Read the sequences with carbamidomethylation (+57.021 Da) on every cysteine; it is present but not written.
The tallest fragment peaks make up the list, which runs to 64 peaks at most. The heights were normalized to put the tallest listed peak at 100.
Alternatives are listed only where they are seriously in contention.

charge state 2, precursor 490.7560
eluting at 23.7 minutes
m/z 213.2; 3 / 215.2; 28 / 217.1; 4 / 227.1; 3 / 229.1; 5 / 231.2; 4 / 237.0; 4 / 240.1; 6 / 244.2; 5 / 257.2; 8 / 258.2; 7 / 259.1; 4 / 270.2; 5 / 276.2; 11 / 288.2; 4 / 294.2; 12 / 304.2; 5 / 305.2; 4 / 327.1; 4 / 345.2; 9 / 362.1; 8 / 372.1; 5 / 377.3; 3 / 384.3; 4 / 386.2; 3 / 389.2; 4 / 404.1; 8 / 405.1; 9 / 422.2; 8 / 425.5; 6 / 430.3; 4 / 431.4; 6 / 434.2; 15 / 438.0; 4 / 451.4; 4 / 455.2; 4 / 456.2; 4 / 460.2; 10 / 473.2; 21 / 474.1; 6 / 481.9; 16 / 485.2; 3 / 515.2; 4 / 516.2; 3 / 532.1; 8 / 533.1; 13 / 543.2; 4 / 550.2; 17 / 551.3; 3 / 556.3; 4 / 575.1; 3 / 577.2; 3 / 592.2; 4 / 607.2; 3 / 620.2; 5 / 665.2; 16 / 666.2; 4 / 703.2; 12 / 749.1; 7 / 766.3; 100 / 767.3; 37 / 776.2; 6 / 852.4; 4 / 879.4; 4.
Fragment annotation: y2 = 294.2, y3 = 422.2, y4 = 550.2, y5 = 665.2, y6 = 766.3, y7 = 879.4, b2 = 215.2, y3-H2O = 404.1, y3-NH3 = 405.1, a3 = 288.2, parent-H2O^2 = 481.9, y4 isotope = 551.3, y5 isotope = 666.2, y6 isotope = 767.3
Best hit: TLTDQQFK, almost certain
Elemental formula: C43H69N11O15 | Intensity explained: 48%

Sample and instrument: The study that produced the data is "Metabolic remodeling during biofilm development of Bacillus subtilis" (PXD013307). The sample was obtained from Bacillus subtilis subsp. subtilis NCIB 3610 = ATCC 6051 = DSM 10. The protein sample was treated with trypsin for digestion. The peptide ions were fragmented by HCD. Fragment tolerance: 0.5 m/z.